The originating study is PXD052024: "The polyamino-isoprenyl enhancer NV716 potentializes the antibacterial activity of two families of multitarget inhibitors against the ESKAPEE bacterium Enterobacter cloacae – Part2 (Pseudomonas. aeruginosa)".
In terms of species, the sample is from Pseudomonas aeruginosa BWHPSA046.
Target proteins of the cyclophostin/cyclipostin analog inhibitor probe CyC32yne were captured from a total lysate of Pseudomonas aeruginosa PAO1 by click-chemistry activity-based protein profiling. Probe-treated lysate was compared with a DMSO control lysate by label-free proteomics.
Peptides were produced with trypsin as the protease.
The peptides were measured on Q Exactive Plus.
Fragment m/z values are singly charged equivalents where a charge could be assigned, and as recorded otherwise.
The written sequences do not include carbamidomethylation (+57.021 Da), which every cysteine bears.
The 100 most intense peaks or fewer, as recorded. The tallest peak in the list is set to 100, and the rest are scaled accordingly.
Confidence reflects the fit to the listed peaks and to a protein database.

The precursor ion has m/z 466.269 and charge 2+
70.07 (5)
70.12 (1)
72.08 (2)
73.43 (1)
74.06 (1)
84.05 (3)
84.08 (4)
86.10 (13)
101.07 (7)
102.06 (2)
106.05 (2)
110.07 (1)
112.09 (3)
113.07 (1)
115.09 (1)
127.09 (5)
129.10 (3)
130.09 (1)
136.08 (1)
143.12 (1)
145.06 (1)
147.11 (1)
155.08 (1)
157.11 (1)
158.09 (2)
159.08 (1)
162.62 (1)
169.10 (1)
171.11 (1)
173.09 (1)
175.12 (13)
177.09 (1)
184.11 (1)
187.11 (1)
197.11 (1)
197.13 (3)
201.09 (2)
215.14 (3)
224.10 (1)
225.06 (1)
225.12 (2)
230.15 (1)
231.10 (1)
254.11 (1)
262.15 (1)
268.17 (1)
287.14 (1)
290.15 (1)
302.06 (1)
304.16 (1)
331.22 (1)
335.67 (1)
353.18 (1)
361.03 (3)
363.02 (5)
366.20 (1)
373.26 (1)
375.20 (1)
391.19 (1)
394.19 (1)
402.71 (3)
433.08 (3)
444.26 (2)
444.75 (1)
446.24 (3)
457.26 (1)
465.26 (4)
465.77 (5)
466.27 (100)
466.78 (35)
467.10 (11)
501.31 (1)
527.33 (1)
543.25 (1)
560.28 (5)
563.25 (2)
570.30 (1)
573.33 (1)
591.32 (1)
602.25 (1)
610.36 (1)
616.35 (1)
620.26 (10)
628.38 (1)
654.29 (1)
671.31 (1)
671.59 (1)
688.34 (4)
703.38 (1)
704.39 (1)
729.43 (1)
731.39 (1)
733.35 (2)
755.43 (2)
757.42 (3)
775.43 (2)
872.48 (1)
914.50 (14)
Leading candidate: RAISVTER
Probability: 99%
Close rivals: nothing close
Mods: none; Molecular formula: C38H70N14O13; Matched intensity: 45%; Bond coverage: 6 of 7; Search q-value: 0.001; Protein: Glycine--tRNA ligase alpha subunit (glyQ, Q9I7B7); Position in protein: 262-269; Organism: Pseudomonas aeruginosa; Measured neutral mass: 930.523 Da
Peak labels: 72.08 immonium V; 74.06 immonium T; 84.05 immonium E-H2O; 86.10 immonium L/I; 102.06 immonium E; 112.09 immonium R-NH3; 157.11 y1-H2O; 158.09 y1-NH3; 175.12 y1; 287.14 y2-NH3; 304.16 y2; 457.26 precursor-H2O²⁺; 466.27 precursor²⁺; 527.33 b5; 591.32 y5; 610.36 b6-H2O; 628.38 b6; 704.39 y6; 729.43 a7; 757.42 b7; 775.43 y7